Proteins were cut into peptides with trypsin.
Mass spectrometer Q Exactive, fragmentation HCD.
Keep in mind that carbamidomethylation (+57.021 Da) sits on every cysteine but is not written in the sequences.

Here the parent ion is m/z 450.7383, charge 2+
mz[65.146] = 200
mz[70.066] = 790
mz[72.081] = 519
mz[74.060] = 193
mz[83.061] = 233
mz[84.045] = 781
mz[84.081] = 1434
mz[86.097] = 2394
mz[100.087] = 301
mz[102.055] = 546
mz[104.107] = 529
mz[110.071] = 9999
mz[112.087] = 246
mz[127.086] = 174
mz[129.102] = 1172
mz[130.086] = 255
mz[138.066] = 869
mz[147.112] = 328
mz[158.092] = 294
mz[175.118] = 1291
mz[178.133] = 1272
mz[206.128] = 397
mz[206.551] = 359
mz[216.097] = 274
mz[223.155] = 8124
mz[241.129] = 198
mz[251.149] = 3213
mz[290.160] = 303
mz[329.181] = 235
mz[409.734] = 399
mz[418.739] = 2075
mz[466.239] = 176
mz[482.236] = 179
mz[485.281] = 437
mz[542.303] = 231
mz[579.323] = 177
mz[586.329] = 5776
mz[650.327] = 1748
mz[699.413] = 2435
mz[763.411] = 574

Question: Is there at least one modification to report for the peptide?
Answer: Yes. What should be reported: oxidation on M6.

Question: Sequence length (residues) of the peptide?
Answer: Peptide length = 7 residues.

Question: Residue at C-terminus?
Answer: Arginine [R].

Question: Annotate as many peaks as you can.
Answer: y1 (175.12); y5 (650.33); y6 (763.41); b2 (251.15); b4 (466.24); b5 (579.32); y1-NH3 (158.09); y4-CH4SO (485.28); y5-CH4SO (586.33); y6-CH4SO (699.41); a2 (223.16); precursor-CH4SO 2+ (418.74); internal TN (216.10); internal ITN (329.18); imm T (74.06); imm L/I (86.10); imm H (110.07); imm R-NH3 (112.09)

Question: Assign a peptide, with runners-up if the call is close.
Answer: HITNLM(+15.99)R (99%)